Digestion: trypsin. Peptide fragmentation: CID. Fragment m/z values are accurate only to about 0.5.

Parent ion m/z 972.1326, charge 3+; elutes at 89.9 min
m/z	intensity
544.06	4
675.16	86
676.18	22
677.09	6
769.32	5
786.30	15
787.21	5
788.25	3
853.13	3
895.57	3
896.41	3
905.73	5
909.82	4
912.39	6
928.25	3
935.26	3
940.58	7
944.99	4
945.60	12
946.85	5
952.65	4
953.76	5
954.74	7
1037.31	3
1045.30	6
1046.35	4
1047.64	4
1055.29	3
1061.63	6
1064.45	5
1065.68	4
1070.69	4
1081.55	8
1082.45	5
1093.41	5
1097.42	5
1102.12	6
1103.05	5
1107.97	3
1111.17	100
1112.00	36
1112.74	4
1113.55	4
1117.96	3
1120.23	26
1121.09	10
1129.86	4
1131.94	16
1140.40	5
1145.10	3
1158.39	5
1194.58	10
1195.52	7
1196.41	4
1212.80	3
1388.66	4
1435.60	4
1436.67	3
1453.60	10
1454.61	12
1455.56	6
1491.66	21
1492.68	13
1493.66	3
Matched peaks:
mz,ion
675.16,y(6)
1388.66,y(13)
786.30,b(7)
1081.55,b(10) +PVV
1194.58,b(11) +I
1120.23,b(21)++
769.32,b(7)-NH3
1064.45,b(10)-NH3
1111.17,b(21)-H2O++
676.18,y(6) isotope
787.21,b(7) isotope
1082.45,b(10) isotope
1195.52,b(11) isotope
First choice: GWVSENIPVVITTEPTEDATVPESDDL as its M+1 isotope (75%)
Neutral mass: 2913.376 Da (M+1 peak)